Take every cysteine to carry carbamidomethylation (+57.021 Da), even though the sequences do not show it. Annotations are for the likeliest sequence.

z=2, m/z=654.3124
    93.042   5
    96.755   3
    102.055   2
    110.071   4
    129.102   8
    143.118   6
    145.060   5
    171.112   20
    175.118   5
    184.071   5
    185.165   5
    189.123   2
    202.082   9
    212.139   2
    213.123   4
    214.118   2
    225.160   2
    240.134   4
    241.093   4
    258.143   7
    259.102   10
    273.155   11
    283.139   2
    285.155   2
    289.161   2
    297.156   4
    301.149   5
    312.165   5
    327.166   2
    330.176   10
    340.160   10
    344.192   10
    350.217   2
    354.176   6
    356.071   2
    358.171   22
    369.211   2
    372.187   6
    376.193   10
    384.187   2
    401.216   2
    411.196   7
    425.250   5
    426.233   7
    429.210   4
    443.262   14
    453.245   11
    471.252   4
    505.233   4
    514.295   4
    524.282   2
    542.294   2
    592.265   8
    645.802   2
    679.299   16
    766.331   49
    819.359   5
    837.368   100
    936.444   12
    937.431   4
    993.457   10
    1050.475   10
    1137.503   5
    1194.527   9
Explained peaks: 175.12 y1 +R | 289.16 y2 +N | 376.19 y3 +S | 505.23 y4 +E | 592.27 y5 +S | 679.30 y6 +S | 766.33 y7 +S | 837.37 y8 +A | 936.44 y9 +V | 993.46 y10 +G | 1050.48 y11 +G | 1137.50 y12 +S | 1194.53 y13 +G | 171.11 b2 +IG | 258.14 b3 +S | 372.19 b5 +GG | 471.25 b6 +V | 542.29 b7 +A | 819.36 y8-H2O | 240.13 b3-H2O | 297.16 b4-H2O | 354.18 b5-H2O | 453.25 b6-H2O | 524.28 b7-H2O | 143.12 a2 | 344.19 a5 | 443.26 a6 | 514.30 a7 | 645.80 parent-NH3++ | 145.06 GS internal | 184.07 SN-H2O internal | 202.08 SN internal | 214.12 GGV internal | 259.10 GSGG internal | 285.16 GGVA internal | 301.15 SGGV internal | 102.06 immonium E
Peptide: IGSGGVASSSESNR
Chance of being right: 99%
Other possibilities: none found
Modifications: none; Elemental formula: C50H86N18O23; Explained intensity: 74%; Cleavages seen: 13 of 13; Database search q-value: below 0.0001; Residues the ladder does not order: none

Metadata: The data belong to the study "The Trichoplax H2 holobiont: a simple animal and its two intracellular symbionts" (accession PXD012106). Organism(s): Trichoplax sp. H2. The peptides result from digestion with trypsin. Mass spectrometer: Q Exactive. Fragmentation method: HCD.